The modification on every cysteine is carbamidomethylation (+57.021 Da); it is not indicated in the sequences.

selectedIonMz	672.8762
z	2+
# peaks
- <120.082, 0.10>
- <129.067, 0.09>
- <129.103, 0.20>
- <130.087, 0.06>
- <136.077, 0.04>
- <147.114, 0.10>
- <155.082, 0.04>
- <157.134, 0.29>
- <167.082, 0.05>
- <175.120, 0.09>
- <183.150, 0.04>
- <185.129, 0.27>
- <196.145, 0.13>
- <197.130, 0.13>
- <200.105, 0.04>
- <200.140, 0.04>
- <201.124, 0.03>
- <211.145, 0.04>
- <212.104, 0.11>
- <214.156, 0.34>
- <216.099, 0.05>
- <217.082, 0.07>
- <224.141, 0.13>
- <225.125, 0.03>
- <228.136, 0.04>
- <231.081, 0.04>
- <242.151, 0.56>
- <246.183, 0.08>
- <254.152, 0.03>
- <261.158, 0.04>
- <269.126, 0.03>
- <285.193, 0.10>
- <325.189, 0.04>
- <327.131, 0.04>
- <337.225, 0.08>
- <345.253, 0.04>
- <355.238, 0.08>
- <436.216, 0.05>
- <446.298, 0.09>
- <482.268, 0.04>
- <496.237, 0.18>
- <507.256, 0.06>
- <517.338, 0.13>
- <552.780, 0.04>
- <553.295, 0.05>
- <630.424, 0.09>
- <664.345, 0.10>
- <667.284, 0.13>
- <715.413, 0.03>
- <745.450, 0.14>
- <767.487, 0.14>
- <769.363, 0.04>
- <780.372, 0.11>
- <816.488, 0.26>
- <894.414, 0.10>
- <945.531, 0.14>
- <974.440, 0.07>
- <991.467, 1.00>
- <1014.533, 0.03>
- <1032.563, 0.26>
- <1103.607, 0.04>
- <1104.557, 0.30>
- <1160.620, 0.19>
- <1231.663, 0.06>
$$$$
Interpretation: LAGASEADIATVVK (99%)
Modifications: none; Calculated mass: 1343.7296 Da; Precursor error: +6.1 ppm; Intensity explained: 50%; Bonds covered: 13 of 13; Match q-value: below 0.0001; Observed mass: 1343.738 Da
Annotation: 129.067 (int(AG)), 129.103 (y1-H2O), 130.087 (y1-NH3), 147.114 (y1), 157.134 (a2), 185.129 (b2), 200.105 (int(AGA)), 201.124 (int(TV)), 214.156 (a3), 216.099 (int(GAS)), 217.082 (int(SE)), 224.141 (b3-H2O), 242.151 (b3), 246.183 (y2), 345.253 (y3), 446.298 (y4), 517.338 (y5), 630.424 (y6), 745.450 (y7), 816.488 (y8), 945.531 (y9), 1032.563 (y10), 1103.607 (y11), 1160.620 (y12), 1231.663 (y13)

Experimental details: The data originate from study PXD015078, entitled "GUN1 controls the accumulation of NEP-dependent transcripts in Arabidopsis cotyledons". The sample was sourced from Arabidopsis thaliana. Experimental condition: strain: Col-0; genotype: wild type; material: seedlings (cotyledons); treatment: lincomycin; time: 6 days after sowing; extract: soluble protein fraction. The protease used was trypsin. The data come from Q Exactive.